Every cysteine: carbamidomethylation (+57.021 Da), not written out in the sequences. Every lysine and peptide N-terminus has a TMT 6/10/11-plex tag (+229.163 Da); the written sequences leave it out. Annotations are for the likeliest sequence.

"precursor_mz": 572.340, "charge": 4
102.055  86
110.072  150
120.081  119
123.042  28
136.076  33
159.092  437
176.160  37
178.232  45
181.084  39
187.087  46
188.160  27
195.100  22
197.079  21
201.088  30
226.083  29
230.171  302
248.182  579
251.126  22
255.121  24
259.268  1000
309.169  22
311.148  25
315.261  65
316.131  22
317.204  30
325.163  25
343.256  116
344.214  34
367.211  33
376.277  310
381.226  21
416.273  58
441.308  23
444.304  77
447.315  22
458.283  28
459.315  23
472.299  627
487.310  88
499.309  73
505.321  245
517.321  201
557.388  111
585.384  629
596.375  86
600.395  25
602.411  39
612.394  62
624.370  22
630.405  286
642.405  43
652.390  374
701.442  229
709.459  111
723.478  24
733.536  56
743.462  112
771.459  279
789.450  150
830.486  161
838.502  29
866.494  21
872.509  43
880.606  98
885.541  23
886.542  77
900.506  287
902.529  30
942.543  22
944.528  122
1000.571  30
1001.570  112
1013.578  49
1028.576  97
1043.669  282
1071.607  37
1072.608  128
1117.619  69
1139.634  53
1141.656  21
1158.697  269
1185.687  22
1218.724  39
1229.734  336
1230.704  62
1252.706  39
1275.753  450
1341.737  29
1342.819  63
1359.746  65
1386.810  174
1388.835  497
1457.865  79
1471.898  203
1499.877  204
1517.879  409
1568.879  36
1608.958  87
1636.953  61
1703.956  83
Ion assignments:
ion	m/z
imm(E)	102.055
imm(F)	120.081
imm(Y)	136.076
intact tag	230.171
b1	317.204
y1	376.277
b2	416.273
b3-H2O	499.309
b3	517.321
a4	602.411
b4-H2O	612.394
y12+++	624.370
b4	630.405
b5	701.442
y2	733.536
b6	830.486
y3	880.606
b7	944.528
y4	1043.669
y5	1158.697
y6	1229.734
y7	1342.819
y9-NH3	1568.879
Candidate sequences:
#1 SVTLAENLADYFKK: 99%
Modifications: only the fixed ones | Molecular formula: C97[13C]12H175N20[15N]3O29 | Bonds covered: 13 of 13 | Protein match: Nucleotide-binding protein YvcJ (yvcJ, O06973) | Protein positions: 265-278 | Protein's organism: Bacillus subtilis

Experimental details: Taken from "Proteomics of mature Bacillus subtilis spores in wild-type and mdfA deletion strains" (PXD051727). The sample originates from Bacillus subtilis PY79. The sample: strain: PY79; material: mature spores; extract: high pH reversed-phase peptide fraction; fraction: 7. The peptides result from digestion with trypsin. Instrument = Orbitrap Fusion.